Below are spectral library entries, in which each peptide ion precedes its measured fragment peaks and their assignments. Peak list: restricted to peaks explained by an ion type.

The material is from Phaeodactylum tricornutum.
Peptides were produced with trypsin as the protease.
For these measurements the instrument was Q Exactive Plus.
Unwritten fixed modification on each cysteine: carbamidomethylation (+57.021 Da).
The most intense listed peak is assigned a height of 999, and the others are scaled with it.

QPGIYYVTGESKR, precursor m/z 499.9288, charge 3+
136.075=999 <Y immonium>;
677.353=754 <y6>;
143.117=528 <internal GI-28>;
576.306=375 <y5>;
175.118=322 <y1>;
776.420=275 <y7>;
299.137=267 <internal YY-28>;
704.336=258 <b6-18>;
541.274=258 <b5-18>;
209.091=188 <b2-17>;
327.132=138 <internal YY>;
201.122=137 <internal VT>;
235.143=133 <internal YV-28>;
390.244=128 <y3>;
339.180=126 <y6^2+>;
379.195=82 <b4-17>;
208.107=79 <b2-18>;
939.487=74 <y8>;
155.081=72 <internal PG>;
378.211=69 <b4-18>;
159.076=67 <internal TG>;
173.127=63 <internal VT-28>;
519.287=59 <y4>;
131.081=59 <internal TG-28>;
803.403=56 <b7-18>;
288.657=54 <y5^2+>;
388.714=53 <y7^2+>;
470.246=53 <y8^2+>;
171.112=50 <internal GI>;
158.092=45 <y1-17>;
559.283=42 <b5>;
268.164=42 <internal PGI>;
216.132=41 <internal SK>;
551.778=40 <y9^2+>;
334.174=38 <internal GIY>;
226.117=35 <b2>;
183.112=33 <internal VT-18>;
1102.555=31 <y9>;
263.137=31 <internal YV>;
659.345=30 <y6-18>;
141.065=29 <internal TG-18>;
240.134=28 <internal VTG-18>;
258.143=27 <internal VTG>
P(correct): 99%

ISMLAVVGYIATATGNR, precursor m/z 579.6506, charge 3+
136.075=999 <Y immonium>;
690.352=994 <y7>;
619.314=604 <y6>;
518.267=491 <y5>;
447.230=451 <y4>;
175.119=275 <y1>;
672.342=247 <y7-18>;
403.199=223 <internal SMLA>;
1023.520=220 <y10>;
803.427=217 <y8>;
332.163=201 <b3>;
314.152=193 <b3-18>;
346.182=150 <y3>;
201.123=133 <b2>;
230.113=76 <internal ATG>;
145.097=75 <internal AT-28>;
185.128=75 <internal LA>;
173.128=73 <a2>;
173.091=71 <internal AT>;
143.117=70 <internal AV-28>;
171.113=69 <internal AV>;
1005.510=66 <y10-18>;
320.159=61 <internal VGY>;
615.350=60 <b6>;
785.426=51 <y8-18>;
316.169=49 <internal MLA>;
934.500=49 <b9>;
219.079=47 <internal SM>;
329.157=45 <y3-17>;
171.148=42 <internal VV-28>;
193.097=40 <internal GY-28>;
597.339=39 <b6-18>;
199.145=38 <internal VV>;
284.195=37 <internal LAV>;
221.091=37 <internal GY>;
429.223=34 <y4-18>;
272.134=34 <y2-17>;
158.091=34 <y1-17>;
183.112=33 <b2-18>
P(correct): 95%